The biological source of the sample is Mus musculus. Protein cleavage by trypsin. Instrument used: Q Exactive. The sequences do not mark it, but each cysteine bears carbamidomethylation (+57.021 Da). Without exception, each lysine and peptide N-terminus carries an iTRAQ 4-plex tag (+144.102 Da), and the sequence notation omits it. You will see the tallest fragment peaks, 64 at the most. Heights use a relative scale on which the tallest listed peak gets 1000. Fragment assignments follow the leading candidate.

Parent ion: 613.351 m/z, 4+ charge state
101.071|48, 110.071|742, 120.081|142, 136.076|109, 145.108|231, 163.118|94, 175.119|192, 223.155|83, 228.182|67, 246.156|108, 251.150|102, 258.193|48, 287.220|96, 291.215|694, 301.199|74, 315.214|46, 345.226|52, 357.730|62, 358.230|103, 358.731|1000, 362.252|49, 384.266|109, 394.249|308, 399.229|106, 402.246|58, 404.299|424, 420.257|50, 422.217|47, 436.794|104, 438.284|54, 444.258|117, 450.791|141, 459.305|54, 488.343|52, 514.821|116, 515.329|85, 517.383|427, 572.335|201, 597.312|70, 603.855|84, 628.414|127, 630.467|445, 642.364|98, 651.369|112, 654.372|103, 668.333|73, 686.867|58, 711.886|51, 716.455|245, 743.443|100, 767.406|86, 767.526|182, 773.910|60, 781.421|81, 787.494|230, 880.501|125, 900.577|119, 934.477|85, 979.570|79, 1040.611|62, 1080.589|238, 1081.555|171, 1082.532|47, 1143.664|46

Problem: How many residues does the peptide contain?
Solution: 18 amino acid residues.

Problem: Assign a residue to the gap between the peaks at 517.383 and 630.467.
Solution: For a gap of 113.084, the match is leucine or isoleucine (L/I), with residue mass 113.084.

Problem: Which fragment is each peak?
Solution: {"101.071": "Q immonium", "110.071": "H immonium", "145.108": "intact tag", "223.155": "HL-CO internal", "251.150": "HL internal", "291.215": "y1+", "358.731": "b4++", "384.266": "y5++", "394.249": "b5++", "404.299": "y2+", "450.791": "b6++", "488.343": "b2+", "514.821": "b7++", "517.383": "y3+", "572.335": "b8++", "630.467": "y4+", "642.364": "b10-H2O++", "651.369": "b10++", "654.372": "y10++", "711.886": "y11++", "716.455": "b4+", "767.406": "y12-NH3++", "767.526": "y5+", "773.910": "b12++", "787.494": "b5+", "900.577": "b6+", "1080.589": "b17++", "1143.664": "b8+"}

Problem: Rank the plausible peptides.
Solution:
* AKLDALQDTGMNHHLLLK	99%